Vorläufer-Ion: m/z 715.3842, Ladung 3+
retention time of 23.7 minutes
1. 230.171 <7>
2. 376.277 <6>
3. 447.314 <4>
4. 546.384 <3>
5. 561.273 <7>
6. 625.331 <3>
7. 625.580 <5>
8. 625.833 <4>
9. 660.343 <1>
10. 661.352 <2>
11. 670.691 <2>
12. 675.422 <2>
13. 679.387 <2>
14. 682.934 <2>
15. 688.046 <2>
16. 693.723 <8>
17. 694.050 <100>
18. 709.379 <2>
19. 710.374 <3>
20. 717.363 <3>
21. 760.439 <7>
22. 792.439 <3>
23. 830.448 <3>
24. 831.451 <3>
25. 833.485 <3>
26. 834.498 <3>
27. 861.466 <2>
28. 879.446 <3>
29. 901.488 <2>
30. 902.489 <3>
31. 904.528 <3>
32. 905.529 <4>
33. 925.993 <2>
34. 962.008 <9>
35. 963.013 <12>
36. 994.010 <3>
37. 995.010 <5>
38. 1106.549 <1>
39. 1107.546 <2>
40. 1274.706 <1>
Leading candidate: not identified
Precursor neutral mass: 2143.131 Da

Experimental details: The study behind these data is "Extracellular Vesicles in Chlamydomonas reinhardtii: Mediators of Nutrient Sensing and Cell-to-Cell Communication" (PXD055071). The sample comes from Chlamydomonas reinhardtii. Cells grown in TAP or nitrogen-free TAP under continuous light at 25 °C; extracellular vesicles isolated from culture medium and proteins analysed by LC-MS/MS on an Orbitrap Fusion. The sample: material: extracellular vesicles from culture medium. Proteolysis: trypsin. The measurements used Orbitrap Fusion as the mass spectrometer and HCD for fragmentation.